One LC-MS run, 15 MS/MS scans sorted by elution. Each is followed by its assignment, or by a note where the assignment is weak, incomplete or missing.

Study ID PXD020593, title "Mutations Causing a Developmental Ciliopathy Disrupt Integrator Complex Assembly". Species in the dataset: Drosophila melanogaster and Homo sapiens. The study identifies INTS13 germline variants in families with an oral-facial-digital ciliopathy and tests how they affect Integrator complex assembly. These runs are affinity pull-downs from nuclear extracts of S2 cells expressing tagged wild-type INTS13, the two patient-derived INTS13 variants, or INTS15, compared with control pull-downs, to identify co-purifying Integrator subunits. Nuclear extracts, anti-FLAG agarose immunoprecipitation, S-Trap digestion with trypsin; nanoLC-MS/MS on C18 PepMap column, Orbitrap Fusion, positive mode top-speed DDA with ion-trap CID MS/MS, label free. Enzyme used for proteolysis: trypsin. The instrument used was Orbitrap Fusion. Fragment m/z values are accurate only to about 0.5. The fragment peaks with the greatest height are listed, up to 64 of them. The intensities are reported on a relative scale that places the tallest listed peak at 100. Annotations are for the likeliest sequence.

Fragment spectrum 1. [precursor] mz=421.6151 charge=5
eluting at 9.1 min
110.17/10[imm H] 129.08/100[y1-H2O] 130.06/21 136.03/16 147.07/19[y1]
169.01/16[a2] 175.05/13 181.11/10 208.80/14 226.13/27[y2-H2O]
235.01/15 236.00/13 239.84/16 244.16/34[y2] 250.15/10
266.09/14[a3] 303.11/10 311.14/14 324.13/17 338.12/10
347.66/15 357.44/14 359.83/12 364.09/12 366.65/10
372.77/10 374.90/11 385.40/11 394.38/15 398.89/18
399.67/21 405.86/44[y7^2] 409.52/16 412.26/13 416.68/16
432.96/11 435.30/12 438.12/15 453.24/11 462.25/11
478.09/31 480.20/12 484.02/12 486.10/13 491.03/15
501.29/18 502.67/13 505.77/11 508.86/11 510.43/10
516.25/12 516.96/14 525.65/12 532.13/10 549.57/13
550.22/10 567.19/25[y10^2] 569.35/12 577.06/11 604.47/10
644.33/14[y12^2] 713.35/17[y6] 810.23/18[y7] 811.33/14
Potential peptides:
  VPPHKEEPGAHDPPKDEPK (98%)

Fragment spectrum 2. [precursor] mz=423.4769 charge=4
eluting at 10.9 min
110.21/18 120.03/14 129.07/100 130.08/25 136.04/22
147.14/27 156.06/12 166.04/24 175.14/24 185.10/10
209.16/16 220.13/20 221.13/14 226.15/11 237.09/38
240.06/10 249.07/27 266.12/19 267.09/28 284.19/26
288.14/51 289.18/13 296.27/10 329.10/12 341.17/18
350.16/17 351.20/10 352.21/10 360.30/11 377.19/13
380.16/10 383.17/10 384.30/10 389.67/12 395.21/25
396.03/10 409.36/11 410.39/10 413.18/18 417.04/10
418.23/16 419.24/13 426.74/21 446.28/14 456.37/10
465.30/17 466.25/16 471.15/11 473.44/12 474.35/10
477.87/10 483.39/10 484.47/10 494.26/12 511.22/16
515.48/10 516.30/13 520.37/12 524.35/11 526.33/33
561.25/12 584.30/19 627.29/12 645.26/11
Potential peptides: no peptide assigned

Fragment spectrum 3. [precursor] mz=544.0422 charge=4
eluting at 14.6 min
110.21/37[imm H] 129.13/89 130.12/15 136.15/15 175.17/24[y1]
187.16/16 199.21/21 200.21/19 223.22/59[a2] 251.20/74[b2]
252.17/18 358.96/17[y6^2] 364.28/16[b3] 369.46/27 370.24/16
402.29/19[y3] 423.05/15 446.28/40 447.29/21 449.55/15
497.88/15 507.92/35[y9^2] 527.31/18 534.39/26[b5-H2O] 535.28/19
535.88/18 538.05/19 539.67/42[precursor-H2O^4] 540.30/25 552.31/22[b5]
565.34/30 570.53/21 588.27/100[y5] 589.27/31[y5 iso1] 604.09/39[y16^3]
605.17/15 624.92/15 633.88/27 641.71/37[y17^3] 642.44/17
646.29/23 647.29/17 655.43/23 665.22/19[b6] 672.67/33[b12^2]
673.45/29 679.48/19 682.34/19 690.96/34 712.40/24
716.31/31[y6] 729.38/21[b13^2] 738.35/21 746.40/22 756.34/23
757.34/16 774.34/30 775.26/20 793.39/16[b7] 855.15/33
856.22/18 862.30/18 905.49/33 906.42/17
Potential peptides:
  HLITSLQNHNGQLKGEVQR isolated at M+1 (90%)

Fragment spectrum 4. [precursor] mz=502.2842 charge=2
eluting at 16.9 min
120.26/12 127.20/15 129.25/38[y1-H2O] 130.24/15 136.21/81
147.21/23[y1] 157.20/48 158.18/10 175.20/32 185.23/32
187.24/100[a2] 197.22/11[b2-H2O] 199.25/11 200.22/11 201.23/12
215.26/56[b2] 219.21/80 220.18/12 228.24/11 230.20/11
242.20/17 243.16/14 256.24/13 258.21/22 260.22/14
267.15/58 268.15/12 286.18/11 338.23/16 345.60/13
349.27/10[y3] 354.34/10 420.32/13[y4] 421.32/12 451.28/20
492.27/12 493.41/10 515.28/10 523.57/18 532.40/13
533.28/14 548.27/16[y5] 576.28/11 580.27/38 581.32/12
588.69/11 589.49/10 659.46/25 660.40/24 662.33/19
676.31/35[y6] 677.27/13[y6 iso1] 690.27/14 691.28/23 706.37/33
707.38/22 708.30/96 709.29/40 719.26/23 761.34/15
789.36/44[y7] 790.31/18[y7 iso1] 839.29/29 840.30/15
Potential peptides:
  TLIQQAMAK (98%)

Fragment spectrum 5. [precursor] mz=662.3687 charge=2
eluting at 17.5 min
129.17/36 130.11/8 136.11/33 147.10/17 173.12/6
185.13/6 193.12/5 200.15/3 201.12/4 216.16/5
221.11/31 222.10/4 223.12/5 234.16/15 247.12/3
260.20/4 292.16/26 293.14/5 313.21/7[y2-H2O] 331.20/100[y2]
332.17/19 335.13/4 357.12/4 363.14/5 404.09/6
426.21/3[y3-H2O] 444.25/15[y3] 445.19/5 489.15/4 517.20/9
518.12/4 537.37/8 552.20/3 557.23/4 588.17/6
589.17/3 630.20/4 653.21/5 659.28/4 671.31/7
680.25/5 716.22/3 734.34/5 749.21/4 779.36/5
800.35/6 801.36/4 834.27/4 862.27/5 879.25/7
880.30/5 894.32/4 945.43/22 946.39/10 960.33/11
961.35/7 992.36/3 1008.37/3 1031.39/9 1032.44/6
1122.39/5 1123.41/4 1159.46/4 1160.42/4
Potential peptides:
  [+42.0106]-MSAILNHAIRR (20%)
  RRPSGTSHNALK (15%)

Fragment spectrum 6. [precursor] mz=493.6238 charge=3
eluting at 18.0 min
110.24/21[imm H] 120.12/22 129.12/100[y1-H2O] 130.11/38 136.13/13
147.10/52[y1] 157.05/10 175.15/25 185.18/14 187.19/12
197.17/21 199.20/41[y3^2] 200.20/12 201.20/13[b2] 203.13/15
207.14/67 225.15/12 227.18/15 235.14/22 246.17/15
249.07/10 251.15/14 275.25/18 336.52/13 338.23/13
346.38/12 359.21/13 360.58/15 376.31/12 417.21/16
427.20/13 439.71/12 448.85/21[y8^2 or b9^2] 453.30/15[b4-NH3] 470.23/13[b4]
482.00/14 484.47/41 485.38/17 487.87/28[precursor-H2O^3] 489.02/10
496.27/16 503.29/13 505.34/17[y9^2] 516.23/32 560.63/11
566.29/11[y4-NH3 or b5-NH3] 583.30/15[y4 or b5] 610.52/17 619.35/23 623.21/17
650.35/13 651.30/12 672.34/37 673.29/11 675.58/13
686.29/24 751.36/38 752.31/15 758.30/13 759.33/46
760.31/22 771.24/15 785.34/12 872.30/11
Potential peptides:
  LSIRIAANGWLHK (25%)

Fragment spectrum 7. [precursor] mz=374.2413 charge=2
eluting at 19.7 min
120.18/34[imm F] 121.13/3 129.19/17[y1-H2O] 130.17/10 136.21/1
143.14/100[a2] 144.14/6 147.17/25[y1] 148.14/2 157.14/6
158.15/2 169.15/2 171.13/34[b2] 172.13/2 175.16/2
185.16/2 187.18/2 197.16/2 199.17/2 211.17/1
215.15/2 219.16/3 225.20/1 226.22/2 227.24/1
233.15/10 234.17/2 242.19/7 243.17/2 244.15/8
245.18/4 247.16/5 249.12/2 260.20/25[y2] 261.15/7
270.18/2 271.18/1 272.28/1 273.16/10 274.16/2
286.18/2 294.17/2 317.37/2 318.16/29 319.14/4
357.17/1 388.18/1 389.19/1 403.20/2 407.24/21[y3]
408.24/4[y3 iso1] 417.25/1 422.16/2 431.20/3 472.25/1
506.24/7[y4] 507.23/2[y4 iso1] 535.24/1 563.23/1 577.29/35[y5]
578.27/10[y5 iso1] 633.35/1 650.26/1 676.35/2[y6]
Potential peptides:
  AVAVFLK (95%)

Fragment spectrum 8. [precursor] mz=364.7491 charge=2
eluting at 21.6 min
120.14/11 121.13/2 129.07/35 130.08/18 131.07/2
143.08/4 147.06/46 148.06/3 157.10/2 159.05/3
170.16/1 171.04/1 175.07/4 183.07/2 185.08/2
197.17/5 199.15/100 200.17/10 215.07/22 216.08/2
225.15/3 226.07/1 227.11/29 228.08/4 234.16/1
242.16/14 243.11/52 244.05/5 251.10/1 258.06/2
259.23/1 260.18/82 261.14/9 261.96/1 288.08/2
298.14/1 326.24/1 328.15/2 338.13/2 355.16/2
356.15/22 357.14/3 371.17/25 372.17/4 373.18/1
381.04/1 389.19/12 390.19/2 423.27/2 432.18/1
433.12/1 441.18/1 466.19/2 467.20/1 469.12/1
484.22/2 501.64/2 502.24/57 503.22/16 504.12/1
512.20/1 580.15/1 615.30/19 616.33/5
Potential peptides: unidentified

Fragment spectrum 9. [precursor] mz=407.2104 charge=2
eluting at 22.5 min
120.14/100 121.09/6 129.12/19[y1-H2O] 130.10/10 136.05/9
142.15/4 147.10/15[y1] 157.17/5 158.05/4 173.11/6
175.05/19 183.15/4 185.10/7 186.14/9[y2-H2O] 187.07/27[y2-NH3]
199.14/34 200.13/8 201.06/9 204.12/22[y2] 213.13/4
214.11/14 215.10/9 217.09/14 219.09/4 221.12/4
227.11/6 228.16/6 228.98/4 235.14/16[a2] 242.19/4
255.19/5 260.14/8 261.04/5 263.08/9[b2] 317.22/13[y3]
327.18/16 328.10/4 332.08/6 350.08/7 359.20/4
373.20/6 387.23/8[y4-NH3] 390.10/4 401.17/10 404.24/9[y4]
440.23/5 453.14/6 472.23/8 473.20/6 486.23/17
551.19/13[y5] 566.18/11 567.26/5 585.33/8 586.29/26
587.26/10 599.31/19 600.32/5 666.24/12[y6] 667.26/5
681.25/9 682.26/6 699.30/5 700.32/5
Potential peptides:
  FDFSIGK (95%)

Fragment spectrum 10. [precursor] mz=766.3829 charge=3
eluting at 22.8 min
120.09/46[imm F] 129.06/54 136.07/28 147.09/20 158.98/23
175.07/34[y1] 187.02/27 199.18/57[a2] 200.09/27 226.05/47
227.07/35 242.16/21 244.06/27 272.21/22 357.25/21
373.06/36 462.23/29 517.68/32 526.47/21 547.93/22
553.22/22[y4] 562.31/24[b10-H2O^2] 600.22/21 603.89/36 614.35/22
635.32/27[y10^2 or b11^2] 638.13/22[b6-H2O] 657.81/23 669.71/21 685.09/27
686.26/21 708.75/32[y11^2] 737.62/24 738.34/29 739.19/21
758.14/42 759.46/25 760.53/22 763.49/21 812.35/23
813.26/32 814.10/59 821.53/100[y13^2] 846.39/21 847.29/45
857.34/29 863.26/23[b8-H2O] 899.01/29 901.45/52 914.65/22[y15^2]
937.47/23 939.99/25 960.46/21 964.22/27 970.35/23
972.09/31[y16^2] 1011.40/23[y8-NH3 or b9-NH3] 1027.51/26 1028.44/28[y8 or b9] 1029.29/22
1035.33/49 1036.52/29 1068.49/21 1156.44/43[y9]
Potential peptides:
  ILQDGEPQFIQENTMQHIR (98%)

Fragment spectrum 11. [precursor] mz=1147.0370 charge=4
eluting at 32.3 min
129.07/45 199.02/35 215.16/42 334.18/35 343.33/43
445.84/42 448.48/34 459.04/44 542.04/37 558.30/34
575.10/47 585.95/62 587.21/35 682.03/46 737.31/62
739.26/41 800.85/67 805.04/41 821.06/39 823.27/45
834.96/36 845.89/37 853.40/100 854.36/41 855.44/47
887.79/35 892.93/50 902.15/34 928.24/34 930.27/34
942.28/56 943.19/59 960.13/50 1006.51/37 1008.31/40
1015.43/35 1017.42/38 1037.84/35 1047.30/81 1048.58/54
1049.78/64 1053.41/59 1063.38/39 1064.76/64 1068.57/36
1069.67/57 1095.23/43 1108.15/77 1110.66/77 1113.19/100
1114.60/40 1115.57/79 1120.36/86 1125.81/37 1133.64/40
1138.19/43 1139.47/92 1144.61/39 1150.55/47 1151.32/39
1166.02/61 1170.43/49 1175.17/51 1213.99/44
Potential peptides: unassigned

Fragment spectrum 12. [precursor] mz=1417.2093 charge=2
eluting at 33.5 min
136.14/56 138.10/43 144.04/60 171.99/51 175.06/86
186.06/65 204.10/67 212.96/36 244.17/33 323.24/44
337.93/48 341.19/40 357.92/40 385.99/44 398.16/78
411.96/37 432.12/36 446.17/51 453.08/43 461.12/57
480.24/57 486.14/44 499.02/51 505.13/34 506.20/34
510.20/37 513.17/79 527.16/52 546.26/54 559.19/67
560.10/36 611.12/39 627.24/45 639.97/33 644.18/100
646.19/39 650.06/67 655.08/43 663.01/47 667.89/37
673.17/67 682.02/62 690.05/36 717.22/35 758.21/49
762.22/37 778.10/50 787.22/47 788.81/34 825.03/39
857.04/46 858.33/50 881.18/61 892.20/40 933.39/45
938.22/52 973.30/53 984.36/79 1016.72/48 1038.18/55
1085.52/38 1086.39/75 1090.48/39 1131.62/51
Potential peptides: no confident match

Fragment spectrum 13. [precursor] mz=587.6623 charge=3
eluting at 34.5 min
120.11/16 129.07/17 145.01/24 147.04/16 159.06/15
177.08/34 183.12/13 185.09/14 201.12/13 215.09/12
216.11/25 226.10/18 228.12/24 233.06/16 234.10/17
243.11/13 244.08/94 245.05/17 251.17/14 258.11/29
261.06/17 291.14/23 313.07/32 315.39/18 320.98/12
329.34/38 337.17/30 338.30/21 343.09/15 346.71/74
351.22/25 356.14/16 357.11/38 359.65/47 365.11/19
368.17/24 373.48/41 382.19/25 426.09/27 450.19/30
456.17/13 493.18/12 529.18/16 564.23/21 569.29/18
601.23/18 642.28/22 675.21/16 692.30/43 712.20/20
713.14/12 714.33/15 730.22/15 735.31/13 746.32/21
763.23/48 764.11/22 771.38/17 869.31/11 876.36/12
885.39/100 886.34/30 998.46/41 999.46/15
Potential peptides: not identified

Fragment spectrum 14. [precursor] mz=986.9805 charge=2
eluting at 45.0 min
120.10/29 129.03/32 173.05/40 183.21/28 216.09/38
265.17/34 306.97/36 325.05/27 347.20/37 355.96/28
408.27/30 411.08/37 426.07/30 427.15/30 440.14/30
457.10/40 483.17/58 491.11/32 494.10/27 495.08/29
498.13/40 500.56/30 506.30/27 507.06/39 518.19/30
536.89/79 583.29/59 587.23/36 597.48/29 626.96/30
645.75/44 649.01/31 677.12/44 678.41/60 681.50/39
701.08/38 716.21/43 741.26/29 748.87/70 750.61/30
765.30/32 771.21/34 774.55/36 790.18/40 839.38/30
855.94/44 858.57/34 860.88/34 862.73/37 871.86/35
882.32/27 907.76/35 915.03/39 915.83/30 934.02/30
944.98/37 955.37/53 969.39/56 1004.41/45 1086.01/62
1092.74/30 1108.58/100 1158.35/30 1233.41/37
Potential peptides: unassigned

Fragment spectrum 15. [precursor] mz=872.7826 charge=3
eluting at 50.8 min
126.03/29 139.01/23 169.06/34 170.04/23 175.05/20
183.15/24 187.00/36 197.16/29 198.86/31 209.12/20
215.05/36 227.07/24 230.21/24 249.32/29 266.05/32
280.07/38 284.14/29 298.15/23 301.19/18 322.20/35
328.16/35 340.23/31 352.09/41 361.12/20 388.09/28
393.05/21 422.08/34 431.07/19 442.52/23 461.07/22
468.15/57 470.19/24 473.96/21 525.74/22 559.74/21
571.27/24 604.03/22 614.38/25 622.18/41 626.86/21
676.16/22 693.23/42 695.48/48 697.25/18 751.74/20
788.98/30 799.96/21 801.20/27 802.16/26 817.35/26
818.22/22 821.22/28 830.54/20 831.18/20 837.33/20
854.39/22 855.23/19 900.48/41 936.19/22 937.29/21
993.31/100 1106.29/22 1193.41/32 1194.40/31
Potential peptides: unidentified